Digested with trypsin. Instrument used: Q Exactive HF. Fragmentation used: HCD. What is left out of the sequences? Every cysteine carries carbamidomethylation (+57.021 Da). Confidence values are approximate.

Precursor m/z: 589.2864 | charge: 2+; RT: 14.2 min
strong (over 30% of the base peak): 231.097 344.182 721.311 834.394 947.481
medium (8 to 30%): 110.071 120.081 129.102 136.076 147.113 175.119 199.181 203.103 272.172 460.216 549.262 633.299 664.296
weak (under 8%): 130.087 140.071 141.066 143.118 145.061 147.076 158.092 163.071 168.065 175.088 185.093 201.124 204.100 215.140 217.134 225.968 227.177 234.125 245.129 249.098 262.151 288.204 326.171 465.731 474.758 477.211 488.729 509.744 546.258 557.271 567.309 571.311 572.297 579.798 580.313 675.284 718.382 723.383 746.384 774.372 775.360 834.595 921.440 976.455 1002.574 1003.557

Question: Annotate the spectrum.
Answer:
y1-NH3 158.092
y1 175.119
internal LL-CO 199.181
a2 203.103
internal LL 227.177
b2 231.097
y2 262.151
b3-H2O 326.171
b3 344.182
y9-NH3^2+ 465.731
y5 549.262
y6 664.296
y7 721.311
y8 834.394
y9 947.481

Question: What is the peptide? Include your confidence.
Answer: TELLGDSAESR
Chance of being right: 0.99
Other contenders: none found

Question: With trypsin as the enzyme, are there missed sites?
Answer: No missed sites.